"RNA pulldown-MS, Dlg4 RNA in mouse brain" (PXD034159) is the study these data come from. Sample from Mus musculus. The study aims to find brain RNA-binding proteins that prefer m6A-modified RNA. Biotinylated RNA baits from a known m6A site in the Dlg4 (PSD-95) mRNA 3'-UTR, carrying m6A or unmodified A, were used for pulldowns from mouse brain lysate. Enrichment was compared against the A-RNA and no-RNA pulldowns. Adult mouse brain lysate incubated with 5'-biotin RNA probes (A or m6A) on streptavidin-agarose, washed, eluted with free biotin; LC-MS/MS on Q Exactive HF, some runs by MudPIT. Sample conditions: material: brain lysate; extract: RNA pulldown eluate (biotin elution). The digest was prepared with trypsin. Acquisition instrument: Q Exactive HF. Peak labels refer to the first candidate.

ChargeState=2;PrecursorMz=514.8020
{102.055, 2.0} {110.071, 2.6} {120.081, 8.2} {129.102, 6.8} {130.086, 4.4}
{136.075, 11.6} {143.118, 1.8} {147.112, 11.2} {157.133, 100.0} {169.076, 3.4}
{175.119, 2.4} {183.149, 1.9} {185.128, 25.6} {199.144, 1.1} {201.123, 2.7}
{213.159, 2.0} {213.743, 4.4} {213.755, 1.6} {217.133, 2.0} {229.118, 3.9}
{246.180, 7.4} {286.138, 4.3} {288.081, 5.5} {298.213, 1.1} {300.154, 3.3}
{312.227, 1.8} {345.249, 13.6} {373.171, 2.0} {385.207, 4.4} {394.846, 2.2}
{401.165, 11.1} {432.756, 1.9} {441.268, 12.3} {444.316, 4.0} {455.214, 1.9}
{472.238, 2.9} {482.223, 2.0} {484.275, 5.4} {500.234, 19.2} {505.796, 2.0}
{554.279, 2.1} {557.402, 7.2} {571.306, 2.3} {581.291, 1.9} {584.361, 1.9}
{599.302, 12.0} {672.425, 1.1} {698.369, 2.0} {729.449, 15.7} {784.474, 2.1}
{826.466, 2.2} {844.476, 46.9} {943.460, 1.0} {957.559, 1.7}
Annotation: 147.11 [y1 +K]; 246.18 [y2 +V]; 345.25 [y3 +V]; 444.32 [y4 +V]; 557.40 [y5 +L]; 672.43 [y6 +D]; 729.45 [y7 +G]; 844.48 [y8 +N[+0.9840]]; 957.56 [y9 +L]; 185.13 [b2 +AL]; 300.15 [b3 +N[+0.9840]]; 129.10 [y1-H2O]; 130.09 [y1-NH3]; 826.47 [y8-H2O]; 157.13 [a2]; 505.80 [p-H2O^2]; 199.14 [int VV]; 201.12 [int LN[+0.9840]-CO]; 213.16 [int LV]; 229.12 [int LN[+0.9840]]; 286.14 [int LN[+0.9840]G]; 288.08 [int N[+0.9840]GD]; 298.21 [int VVV]; 312.23 [int LVV]; 385.21 [int GDLV]; 401.17 [int LN[+0.9840]GD]
Assignment: ALN[+0.9840]GDLVVVK (confident)
Theoretical neutral mass: 1027.5914 Da
Mass error: -1.9 ppm
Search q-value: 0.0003
Protein match: DIS3-like exonuclease 2 (Dis3l2, Q8CI75)
Residues: 105-114
Observed mass: 1027.589 Da
Residues whose order the peaks leave open: none